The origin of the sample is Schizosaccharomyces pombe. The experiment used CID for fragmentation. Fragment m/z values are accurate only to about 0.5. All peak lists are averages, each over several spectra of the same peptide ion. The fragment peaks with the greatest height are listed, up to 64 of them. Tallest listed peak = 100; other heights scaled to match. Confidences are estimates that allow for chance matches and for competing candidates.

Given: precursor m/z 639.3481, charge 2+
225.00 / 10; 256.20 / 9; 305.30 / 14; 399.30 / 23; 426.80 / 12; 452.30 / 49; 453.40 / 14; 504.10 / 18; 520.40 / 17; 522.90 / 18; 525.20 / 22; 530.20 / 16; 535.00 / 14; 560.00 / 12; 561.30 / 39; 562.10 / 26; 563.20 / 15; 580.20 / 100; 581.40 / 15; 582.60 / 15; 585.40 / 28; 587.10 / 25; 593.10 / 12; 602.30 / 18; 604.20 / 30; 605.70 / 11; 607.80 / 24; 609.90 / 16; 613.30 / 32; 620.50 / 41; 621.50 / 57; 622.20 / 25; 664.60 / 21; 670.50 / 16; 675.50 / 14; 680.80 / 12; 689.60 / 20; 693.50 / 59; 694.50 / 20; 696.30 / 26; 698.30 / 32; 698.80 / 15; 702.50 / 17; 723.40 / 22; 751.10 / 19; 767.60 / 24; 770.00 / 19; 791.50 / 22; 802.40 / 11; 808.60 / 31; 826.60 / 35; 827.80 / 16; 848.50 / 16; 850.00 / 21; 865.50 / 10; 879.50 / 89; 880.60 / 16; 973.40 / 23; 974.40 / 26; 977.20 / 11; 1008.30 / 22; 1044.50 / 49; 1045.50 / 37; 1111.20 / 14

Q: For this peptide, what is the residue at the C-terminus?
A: It is lysine (K).

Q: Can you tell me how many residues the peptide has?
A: Peptide length = 11 residues.

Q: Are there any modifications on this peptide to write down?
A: None.

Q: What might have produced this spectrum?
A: GVLEWIQFASK, 99%

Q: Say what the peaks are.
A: y3 (305.30) | y4 (452.30) | y5 (580.20) | y6 (693.50) | y7 (879.50) | y9 2+ (561.30) | b4 (399.30) | b5 (585.40) | b6 (698.30) | b7 (826.60) | b8 (973.40) | b9 (1044.50) | y4 isotope (453.40) | y6 isotope (694.50) | y7 isotope (880.60) | b9 isotope (1045.50)

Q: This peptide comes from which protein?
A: Uncharacterized protein C12B10.15c (SPAC12B10.15c, Q10448), residues 128 to 138.